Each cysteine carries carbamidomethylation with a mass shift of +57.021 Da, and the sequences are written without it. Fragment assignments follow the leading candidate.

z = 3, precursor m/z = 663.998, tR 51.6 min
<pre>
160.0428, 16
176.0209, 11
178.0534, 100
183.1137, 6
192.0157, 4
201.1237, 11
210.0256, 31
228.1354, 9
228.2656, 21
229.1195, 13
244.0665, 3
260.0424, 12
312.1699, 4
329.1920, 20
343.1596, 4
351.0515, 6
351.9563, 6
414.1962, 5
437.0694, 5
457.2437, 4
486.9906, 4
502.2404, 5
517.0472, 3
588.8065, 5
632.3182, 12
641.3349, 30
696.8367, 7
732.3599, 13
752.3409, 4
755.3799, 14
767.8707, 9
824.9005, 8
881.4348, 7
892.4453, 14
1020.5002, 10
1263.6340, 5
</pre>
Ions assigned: y3 +PGR at 329.1920 | y4 +Q at 457.2437 | y6 +PS at 641.3349 | y7 +N at 755.3799 | y8 +H at 892.4453 | y9 +Q at 1020.5002 | y11++ +GV at 588.8065 | y12 +S at 1263.6340 | y12++ at 632.3182 | y13++ +E at 696.8367 | y14++ +A at 732.3599 | y15++ +A at 767.8707 | y16++ +N at 824.9005 | y17++ +L at 881.4348 | b2 +LD at 229.1195 | y3-NH3 at 312.1699 | y9-NH3++ at 502.2404 | a2 at 201.1237 | internal-LN at 228.1354 | internal-DLN at 343.1596
Best match: LDLNAAESGVQHNPSQPGR
ID confidence: very high, 99%
Other candidates: nothing close
PTMs: none | Elemental formula: C82H132N28O30 | Calculated monoisotopic mass: 1988.9664 Da | From protein: Ras-related protein Rab-14 (LOC112462875, A0A6J1QQG2) | Residues: 181-199

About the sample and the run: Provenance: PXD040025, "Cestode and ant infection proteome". organism=Temnothorax nylanderi. The digest was prepared with trypsin. The measurements used Q Exactive HF as the mass spectrometer and HCD for fragmentation.